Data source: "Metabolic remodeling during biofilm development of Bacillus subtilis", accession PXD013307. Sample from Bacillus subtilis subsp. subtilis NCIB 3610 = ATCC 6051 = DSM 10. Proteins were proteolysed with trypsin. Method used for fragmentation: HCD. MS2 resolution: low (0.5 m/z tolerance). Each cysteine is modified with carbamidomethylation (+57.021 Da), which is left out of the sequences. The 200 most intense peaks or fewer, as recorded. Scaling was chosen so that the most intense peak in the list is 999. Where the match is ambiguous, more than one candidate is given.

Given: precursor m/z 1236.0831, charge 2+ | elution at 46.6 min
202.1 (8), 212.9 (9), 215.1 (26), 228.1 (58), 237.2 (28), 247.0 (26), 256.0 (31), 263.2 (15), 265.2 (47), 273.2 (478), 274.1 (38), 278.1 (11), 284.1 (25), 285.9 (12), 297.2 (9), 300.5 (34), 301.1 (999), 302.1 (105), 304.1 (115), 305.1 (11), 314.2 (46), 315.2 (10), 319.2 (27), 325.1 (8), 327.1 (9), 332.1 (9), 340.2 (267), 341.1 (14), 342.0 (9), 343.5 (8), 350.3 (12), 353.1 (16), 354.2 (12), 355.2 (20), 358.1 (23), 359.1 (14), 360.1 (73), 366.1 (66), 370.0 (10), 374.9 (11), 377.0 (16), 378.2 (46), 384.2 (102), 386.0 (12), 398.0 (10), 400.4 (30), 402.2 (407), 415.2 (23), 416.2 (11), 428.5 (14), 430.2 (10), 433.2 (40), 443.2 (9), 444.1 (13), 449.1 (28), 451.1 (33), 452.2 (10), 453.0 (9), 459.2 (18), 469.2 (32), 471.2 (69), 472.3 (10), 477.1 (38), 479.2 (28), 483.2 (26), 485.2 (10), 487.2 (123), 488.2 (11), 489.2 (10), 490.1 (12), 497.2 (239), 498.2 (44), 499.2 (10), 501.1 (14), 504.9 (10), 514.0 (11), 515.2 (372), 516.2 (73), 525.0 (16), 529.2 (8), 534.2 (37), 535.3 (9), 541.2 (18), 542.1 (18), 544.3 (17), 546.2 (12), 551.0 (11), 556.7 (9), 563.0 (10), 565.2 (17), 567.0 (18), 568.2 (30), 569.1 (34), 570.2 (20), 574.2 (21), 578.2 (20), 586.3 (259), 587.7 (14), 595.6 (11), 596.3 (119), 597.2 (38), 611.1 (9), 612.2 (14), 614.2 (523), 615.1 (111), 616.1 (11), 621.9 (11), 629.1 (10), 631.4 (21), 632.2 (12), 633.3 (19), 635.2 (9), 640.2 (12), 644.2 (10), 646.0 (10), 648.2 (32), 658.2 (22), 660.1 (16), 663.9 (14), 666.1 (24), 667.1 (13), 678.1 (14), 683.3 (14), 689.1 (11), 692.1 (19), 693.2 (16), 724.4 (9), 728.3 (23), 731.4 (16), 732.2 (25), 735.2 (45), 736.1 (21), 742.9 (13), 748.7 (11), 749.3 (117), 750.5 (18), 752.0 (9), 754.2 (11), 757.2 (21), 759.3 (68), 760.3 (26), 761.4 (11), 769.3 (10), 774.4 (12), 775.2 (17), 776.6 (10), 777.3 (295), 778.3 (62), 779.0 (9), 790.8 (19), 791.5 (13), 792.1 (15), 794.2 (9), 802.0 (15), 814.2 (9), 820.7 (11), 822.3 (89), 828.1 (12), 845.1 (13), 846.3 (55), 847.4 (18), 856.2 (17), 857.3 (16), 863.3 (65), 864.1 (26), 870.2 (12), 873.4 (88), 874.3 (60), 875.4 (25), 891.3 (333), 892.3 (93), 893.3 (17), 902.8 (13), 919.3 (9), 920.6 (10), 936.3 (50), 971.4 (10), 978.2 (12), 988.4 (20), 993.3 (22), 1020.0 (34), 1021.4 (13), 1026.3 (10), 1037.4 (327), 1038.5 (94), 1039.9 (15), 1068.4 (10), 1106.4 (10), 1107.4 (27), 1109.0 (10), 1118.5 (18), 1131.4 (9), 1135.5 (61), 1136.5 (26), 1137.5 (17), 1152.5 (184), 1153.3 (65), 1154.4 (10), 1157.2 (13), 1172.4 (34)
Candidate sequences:
- HYTLVYNPFLADTNSSNTEER [high, 99%]
Formula: C108H159N29O38 | Error: +4.7 ppm | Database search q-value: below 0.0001 | Protein match: Uncharacterized lipoprotein YjhA (yjhA, O34725) | Species: Bacillus subtilis | Neutral mass: 2470.152 Da | Stretches of unproven order: H1-Y2, F9-A11, E20-R21
Assigned peaks:
273.2	a2
301.1	b2
304.1	y2
384.2	b3-H2O
402.2	b3
415.2	y3-H2O
433.2	y3
487.2	a4
497.2	b4-H2O
498.2	b4-H2O+i
515.2	b4
534.2	y4
535.3	y4+i
586.3	a5
596.3	b5-H2O
597.2	b5-H2O+i
614.2	b5
615.1	b5+i
648.2	y5
735.2	y6
736.1	y6+i
749.3	a6
759.3	b6-H2O
760.3	b6-H2O+i
777.3	b6
778.3	b6+i
822.3	y7
873.4	b7-H2O
891.3	b7
892.3	b7+i
936.3	y8
988.4	b8
1037.4	y9
1038.5	y9+i
1107.4	a9
1152.5	y10